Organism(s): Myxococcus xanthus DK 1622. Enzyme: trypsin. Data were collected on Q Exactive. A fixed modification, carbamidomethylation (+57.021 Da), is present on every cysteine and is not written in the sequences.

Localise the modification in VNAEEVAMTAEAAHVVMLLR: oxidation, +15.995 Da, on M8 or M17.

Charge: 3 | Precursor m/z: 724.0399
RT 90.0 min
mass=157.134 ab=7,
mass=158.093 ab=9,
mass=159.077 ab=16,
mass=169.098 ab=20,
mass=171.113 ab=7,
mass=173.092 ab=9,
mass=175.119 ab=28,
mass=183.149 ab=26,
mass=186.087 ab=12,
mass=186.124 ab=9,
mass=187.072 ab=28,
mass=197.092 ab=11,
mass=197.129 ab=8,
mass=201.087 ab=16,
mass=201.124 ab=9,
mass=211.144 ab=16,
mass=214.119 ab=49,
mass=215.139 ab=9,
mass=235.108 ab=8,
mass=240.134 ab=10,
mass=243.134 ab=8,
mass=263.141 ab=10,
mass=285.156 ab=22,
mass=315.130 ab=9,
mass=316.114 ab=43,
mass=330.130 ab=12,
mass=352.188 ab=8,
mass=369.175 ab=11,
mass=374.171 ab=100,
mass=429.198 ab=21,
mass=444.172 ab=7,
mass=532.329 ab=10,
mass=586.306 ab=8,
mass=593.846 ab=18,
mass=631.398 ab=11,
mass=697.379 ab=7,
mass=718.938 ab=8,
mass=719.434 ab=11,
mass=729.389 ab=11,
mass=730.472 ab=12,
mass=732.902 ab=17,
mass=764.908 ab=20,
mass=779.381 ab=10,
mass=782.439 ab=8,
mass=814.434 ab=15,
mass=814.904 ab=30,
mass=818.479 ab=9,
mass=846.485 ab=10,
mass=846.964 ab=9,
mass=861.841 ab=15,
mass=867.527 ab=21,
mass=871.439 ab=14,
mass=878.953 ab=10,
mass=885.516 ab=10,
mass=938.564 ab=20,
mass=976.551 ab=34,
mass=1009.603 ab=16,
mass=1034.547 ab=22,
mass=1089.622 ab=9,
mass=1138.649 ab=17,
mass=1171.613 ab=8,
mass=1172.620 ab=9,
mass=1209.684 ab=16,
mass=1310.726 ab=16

Agreement with y7 at 867.527, y8 at 938.564 and y10 at 1138.649 is found for M8 but not for M17. The residue carrying it is M8: VNAEEVAM(+15.99)TAEAAHVVMLLR.

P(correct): 0.99
Fragment annotation:
175.119 y1
532.329 y4
631.398 y5
730.472 y6
867.527 y7
938.564 y8
1009.603 y9
1138.649 y10
1209.684 y11
1310.726 y12
729.389 y13++
764.908 y14++
814.434 y15++
878.953 y16++
214.119 b2
285.156 b3
158.093 y1-NH3
732.902 y14-CH4SO++
782.439 y15-CH4SO++
846.964 y16-CH4SO++
197.092 b2-NH3
186.124 a2
315.130 internal NAE
330.130 internal AEE
429.198 internal AEEV
444.172 internal NAEE